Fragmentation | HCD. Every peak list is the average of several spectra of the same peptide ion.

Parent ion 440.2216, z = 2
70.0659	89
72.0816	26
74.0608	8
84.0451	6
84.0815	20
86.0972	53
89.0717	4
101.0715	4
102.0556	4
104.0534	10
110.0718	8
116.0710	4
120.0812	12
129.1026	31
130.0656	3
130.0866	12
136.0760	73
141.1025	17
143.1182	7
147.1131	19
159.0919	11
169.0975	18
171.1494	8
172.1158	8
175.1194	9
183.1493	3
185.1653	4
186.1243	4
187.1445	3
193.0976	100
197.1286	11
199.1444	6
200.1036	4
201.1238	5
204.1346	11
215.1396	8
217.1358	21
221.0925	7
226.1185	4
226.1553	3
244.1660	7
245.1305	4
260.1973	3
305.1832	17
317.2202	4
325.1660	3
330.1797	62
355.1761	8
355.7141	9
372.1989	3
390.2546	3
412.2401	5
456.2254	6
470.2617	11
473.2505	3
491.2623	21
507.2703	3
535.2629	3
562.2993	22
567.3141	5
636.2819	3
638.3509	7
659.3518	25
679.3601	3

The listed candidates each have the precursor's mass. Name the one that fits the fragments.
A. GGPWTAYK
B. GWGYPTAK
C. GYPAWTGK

Answer: C (GYPAWTGK). Per candidate, the matched b and y ions number 1 for A, 1 for B and 8 for C.

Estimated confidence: very high
Annotation:
147.11: y1
204.13: y2
305.18: y3
491.26: y4
562.30: y5
659.35: y6
330.18: y6 2+
221.09: b2
129.10: y1-H2O
130.09: y1-NH3
186.12: y2-H2O
473.25: y4-H2O
193.10: a2
141.10: internal PA-CO
169.10: internal PA
355.18: internal PAW
456.23: internal PAWT
70.07: immonium P
74.06: immonium T
84.08: immonium K-NH3
136.08: immonium Y
159.09: immonium W